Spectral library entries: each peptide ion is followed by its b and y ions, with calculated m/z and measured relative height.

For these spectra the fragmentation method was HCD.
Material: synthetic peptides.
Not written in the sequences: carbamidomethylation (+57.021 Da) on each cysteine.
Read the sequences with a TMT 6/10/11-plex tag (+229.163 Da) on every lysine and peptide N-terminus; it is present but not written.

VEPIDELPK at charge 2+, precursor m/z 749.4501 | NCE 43
329.239   0.70 b1
376.276   0.25 y1
458.281   0.57 b2
473.328   1.00 y2
555.334   0.08 b3
586.413   0.08 y3
668.418   0.04 b4
715.455   0.06 y4
783.445   0.24 b5
830.482   0.03 y5
912.488   0.13 b6
1025.572   0.02 b7
1040.619   0.02 y7

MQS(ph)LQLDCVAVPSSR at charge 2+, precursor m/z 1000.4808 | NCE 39
175.119   0.37 y1
262.151   0.07 y2
349.183   0.05 y3
361.211   0.55 b1
446.236   1.00 y4
489.269   0.40 b2
545.304   0.17 y5
616.341   0.20 y6
715.410   0.11 y7
875.440   0.88 y8
897.410   0.11 b5
990.467   0.17 y9
1103.551   0.09 y10
1125.521   0.04 b7
1231.610   0.11 y11
1344.694   0.08 y12

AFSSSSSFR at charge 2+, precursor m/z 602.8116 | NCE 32
175.119   1.00 y1
301.207   0.47 b1
322.187   0.10 y2
409.219   0.04 y3
448.276   0.19 b2
496.251   0.04 y4
535.308   0.14 b3
583.283   0.06 y5
622.340   0.20 b4
670.315   0.10 y6
709.372   0.24 b5
757.348   0.28 y7
796.404   0.33 b6
883.436   0.54 b7
904.416   0.52 y8
1030.504   0.37 b8

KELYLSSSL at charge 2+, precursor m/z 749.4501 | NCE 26
132.102   0.03 y1
219.134   0.18 y2
306.166   0.06 y3
393.198   0.05 y4
496.813   0.74 b4²⁺
506.282   0.04 y5
553.355   1.00 b5²⁺
587.428   0.07 b1
596.871   0.94 b6²⁺
640.387   0.80 b7²⁺
669.345   0.02 y6
683.903   0.82 b8²⁺
716.471   0.08 b2
829.555   0.09 b3
992.618   0.12 b4
1105.702   0.10 b5
1192.734   0.06 b6
1279.766   0.03 b7

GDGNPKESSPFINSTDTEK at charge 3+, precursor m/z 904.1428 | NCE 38
287.192   0.14 b1
376.276   0.99 y1
402.219   0.96 b2
459.240   0.11 b3
505.318   0.29 y2
514.300   0.30 b6²⁺
573.283   0.63 b4
578.822   0.57 b7²⁺
606.366   1.00 y3
622.338   0.40 b8²⁺
642.338   0.02 y9²⁺
665.854   0.72 b9²⁺
670.336   0.04 b5
690.864   0.05 y10²⁺
714.380   0.07 b10²⁺
721.393   0.28 y4
787.914   0.59 b11²⁺
822.441   0.23 y5
844.456   0.24 b12²⁺
901.478   0.21 b13²⁺
909.473   0.34 y6
944.994   0.04 b14²⁺
995.518   0.02 b15²⁺
1023.516   0.44 y7
1027.594   0.03 b6
1053.031   0.11 b16²⁺
1069.573   0.11 y15²⁺
1103.555   0.01 b17²⁺
1136.600   0.15 y8
1155.105   0.06 y17²⁺
1156.636   0.09 b7
1168.076   0.02 b18²⁺
1243.668   0.05 b8
1283.668   0.05 y9
1330.700   0.05 b9
1380.721   0.15 y10
1467.753   0.03 y11
1554.785   0.02 y12